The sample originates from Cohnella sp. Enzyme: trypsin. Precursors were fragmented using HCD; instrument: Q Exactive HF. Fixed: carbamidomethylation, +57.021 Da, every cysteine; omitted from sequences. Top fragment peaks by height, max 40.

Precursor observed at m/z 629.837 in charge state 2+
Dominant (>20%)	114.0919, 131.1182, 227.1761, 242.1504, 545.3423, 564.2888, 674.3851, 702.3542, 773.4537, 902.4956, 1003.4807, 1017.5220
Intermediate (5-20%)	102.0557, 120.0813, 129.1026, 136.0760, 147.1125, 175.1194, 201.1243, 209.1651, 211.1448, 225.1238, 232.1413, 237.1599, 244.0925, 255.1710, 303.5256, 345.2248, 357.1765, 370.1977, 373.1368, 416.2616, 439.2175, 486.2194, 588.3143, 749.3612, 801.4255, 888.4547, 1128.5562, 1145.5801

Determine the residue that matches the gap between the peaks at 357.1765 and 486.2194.
Here the gap is 129.0429, a match for glutamate (E) with its residue mass of 129.0426.

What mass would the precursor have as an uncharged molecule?
Applying (m/z − 1.00728) × 2 yields 1257.659 Da.

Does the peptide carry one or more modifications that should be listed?
No modification to report.

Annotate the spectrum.
175.12 y1 | 232.14 y2 | 345.22 y3 | 545.34 y5 | 674.39 y6 | 773.45 y7 | 902.50 y8 | 1017.52 y9 | 1145.58 y10 | 242.15 b2 | 357.18 b3 | 486.22 b4 | 1128.56 y10-NH3 | 564.29 y10-H2O++ | 225.12 b2-NH3 | 201.12 int SL | 227.18 int LI | 244.09 int QD | 373.14 int QDE | 102.06 immonium E

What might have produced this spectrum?
IQDEVESLIGR
ID confidence: almost certain
Lower-ranked matches: none

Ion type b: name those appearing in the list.
b2, b3 and b4.

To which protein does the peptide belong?
ATP-dependent Clp protease ATP-binding subunit ClpC (DFP98_15814, A0A3D9HT39, Cohnella phaseoli), residues 60 to 70 (not unique: other genes encoding it, 1).

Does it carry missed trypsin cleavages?
Missed sites: 0.